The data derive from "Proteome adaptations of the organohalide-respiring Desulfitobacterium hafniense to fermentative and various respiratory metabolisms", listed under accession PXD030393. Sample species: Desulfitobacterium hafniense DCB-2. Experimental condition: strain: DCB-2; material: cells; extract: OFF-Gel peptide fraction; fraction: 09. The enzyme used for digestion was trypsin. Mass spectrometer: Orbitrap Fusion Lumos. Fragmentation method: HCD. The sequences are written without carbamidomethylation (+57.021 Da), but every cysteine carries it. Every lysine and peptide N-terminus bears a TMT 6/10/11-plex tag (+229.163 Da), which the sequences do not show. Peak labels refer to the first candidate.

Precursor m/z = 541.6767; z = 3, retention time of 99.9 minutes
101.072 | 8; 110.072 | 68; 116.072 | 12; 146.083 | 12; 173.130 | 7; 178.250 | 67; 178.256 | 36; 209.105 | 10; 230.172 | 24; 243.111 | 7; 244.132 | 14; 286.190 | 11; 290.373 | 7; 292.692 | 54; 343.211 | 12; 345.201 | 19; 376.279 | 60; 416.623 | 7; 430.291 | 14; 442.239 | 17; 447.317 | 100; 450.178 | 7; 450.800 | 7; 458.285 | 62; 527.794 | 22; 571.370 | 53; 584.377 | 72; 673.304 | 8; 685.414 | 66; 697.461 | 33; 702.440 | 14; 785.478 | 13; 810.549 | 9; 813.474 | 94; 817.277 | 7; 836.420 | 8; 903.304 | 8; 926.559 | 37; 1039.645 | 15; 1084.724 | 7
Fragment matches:
101.072 → imm Q
110.072 → imm H
209.105 → internal-HA
230.172 → cleaved tag
243.111 → internal-NQ
292.692 → y3++
345.201 → b1
376.279 → y1
430.291 → a2
447.317 → y2
458.285 → b2
571.370 → b3
584.377 → y3
685.414 → b4
697.461 → y4
785.478 → a5
810.549 → y5
813.474 → b5
926.559 → b6
1039.645 → b7
Leading candidate: DIINQLIHAK
Conf.: 0.99
Competing matches: nothing close
Mods: only the fixed ones
Mass error: +9.9 ppm
Share of listed intensity explained: 74%
Cleavages seen: 9 of 9
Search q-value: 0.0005
Protein: Putative sigma54 specific transcriptional regulator (Dhaf_1966, B8FR91)
Organism: Desulfitobacterium hafniense
Measured neutral mass: 1622.008 Da